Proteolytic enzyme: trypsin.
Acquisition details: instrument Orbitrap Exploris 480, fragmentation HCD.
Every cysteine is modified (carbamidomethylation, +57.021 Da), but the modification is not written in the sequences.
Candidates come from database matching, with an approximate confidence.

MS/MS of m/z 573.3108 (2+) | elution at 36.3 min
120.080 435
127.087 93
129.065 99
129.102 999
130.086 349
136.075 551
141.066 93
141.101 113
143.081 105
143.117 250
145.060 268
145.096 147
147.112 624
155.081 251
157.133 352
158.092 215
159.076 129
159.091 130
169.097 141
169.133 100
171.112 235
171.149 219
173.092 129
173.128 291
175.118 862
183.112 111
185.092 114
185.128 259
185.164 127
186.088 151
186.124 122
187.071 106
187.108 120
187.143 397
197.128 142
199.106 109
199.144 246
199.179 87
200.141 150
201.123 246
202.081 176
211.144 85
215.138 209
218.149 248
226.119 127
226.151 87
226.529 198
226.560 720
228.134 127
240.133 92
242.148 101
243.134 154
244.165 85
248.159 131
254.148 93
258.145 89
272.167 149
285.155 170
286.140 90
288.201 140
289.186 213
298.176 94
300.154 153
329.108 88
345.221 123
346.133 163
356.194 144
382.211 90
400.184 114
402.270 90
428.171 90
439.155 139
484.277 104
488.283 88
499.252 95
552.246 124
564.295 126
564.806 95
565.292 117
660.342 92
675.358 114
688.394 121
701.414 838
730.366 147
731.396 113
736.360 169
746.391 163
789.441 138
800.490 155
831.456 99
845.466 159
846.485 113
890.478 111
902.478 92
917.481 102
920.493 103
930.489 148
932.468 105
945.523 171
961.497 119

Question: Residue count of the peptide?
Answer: It has 12 residues.

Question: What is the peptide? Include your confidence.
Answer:
1. SGSNVGLELAAK, probability 99%

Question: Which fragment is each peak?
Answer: 129.102 = y1-H2O, 130.086 = y1-NH3, 145.060 = b2, 147.112 = y1, 200.141 = y2-H2O, 201.123 = y2-NH3, 218.149 = y2, 289.186 = y3, 329.108 = b4-NH3, 346.133 = b4, 402.270 = y4, 428.171 = b5-NH3, 564.295 = parent-H2O^2+, 564.806 = parent-NH3^2+, 701.414 = y7, 800.490 = y8